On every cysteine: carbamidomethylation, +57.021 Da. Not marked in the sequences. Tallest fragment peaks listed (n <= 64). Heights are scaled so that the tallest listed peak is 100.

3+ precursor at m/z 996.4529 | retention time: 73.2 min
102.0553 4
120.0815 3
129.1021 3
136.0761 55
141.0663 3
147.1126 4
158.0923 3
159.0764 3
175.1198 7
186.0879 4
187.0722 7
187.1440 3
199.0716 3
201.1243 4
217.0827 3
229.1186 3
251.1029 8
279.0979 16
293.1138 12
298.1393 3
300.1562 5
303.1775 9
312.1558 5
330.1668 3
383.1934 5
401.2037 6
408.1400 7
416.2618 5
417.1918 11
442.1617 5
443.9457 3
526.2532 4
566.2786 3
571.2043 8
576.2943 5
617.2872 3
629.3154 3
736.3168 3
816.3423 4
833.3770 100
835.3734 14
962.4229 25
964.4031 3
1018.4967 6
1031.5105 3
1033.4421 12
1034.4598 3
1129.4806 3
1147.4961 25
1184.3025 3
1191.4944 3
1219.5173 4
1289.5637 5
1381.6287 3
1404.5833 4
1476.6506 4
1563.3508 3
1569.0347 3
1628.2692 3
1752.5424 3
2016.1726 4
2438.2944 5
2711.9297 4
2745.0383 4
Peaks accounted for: 175.1198 is y_1, 303.1775 is y_3, 416.2618 is y_4, 576.2943 is y_5, 736.3168 is y_6, 833.3770 is y_7, 417.1918 is y_7^2, 962.4229 is y_8, 1033.4421 is y_9, 1147.4961 is y_10, 1289.5637 is y_12, 1404.5833 is y_13, 279.0979 is b_2, 442.1617 is b_3, 571.2043 is b_4, 158.0923 is y_1-NH3, 816.3423 is y_7-NH3, 1129.4806 is y_10-H2O, 1381.6287 is b_12-H2O, 251.1029 is a_2, 141.0663 is internal TG-H2O, 159.0764 is internal TG, 186.0879 is internal AN, 187.0722 is internal AD, 199.0716 is internal DT-H2O, 201.1243 is internal VT, 217.0827 is internal DT, 229.1186 is internal EV, 293.1138 is internal YE, 298.1393 is internal AEP, 300.1562 is internal GLE, 312.1558 is internal EVT-H2O, 330.1668 is internal EVT, 401.2037 is internal TGLE, 408.1400 is internal DYE, 102.0553 is immonium E, 136.0761 is immonium Y
Ranking:
1. YDYEVTGLELDTLADAANAEPCCLGAR	firm
Modified residues: only the fixed ones; Mass error: +1.5 ppm; Explained intensity: 79%; Bond coverage: 14 of 26; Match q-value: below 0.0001; From protein: Galactokinase (galK, A0AA87NSD9); Location: 326-352; Precursor neutral mass: 2986.337 Da

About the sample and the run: Experimental condition: material: cell pellet. Proteolytic enzyme: trypsin. The mass spectrometer used for acquisition was Q Exactive.